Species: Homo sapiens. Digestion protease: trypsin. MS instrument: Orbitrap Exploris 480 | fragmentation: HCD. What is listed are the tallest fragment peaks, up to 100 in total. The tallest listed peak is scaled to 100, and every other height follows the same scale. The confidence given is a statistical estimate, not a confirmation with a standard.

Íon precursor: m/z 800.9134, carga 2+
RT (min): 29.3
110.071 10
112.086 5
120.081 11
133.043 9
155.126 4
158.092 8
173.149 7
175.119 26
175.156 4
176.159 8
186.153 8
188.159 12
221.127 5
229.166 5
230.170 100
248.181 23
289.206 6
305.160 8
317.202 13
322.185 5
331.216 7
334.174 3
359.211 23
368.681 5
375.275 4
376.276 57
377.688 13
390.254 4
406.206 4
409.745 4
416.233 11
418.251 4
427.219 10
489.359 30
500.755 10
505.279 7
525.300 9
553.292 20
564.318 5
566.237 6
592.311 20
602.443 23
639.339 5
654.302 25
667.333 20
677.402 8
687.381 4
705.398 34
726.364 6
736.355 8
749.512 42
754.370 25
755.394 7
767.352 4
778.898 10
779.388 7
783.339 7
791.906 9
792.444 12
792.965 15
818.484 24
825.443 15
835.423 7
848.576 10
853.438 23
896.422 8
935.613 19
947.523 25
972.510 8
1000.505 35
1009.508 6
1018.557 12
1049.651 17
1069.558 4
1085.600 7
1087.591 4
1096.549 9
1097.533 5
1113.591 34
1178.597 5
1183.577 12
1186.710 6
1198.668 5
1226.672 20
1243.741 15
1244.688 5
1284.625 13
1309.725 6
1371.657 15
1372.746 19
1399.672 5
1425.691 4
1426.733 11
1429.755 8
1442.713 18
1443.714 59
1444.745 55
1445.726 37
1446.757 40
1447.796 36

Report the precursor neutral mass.
1599.812 Da, obtained as 2 × (m/z − 1.00728).

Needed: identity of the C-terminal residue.
R = arginine.

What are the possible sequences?
[TMT6plex]-STSSLLEAC[Carbamidomethyl]TFR (confidence 0.99)

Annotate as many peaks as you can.
112.09 (R-NH3 immonium), 120.08 (F immonium), 133.04 (C(cam) immonium), 158.09 (y1-NH3), 175.12 (y1), 230.17 (cleaved tag), 289.21 (a1), 305.16 (y2-NH3), 317.20 (b1), 322.19 (y2), 390.25 (a2), 406.21 (y3-NH3), 418.25 (b2), 505.28 (b3), 564.32 (a4), 566.24 (y4-NH3), 592.31 (b4), 654.30 (y5), 677.40 (a5), 687.38 (b5-H2O), 705.40 (b5), 783.34 (y6), 791.91 (p-H2O^2+), 818.48 (b6), 896.42 (y7), 947.52 (b7), 1009.51 (y8), 1018.56 (b8), 1096.55 (y9), 1178.60 (b9), 1183.58 (y10), 1284.63 (y11), 1426.73 (b11)

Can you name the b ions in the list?
b1, b2, b3, b4, b5, b6, b7, b8, b9 and b11.

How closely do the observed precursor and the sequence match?
Calculated m/z: 800.9138; error: -0.4 ppm.

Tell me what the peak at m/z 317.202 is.
That peak, m/z 317.202, is b1: the first residue (S), charge 1+.